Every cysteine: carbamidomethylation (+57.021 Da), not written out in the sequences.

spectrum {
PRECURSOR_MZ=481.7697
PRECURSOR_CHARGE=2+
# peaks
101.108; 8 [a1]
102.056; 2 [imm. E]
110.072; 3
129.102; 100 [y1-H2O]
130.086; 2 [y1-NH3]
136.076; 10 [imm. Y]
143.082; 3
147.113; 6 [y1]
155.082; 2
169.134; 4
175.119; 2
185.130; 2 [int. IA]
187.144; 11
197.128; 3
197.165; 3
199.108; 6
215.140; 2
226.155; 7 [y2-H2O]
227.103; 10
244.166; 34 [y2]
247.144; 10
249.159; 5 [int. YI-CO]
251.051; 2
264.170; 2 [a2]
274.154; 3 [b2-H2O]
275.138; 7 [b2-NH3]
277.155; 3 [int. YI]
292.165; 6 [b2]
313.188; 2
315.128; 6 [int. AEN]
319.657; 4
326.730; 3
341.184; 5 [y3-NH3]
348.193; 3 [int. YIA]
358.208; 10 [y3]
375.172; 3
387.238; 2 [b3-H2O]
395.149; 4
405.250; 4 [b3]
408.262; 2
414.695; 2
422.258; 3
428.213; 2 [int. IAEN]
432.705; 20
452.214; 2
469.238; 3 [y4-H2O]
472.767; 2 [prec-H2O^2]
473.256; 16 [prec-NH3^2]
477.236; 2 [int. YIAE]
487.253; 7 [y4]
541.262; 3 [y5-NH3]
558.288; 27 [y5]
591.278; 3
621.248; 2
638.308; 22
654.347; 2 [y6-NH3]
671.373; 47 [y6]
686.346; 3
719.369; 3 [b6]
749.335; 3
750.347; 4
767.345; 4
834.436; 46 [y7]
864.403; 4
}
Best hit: KYIAENPK
Estimated confidence: confident
Alternative assignments: none close
Modified residues: none | Calculated mass: 961.5233 Da | Intensity explained: 72% | Bond coverage: 7 of 7 | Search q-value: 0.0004 | Protein's organism: Burkholderia thailandensis | Order not shown by the fragments: none

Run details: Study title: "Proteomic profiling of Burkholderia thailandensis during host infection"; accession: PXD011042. The study's record names Homo sapiens and Burkholderia thailandensis. Experimental condition: extract: total lysate (input); fraction: gel band 10. The peptides come from proteins digested with trypsin. Instrument of acquisition: Q Exactive.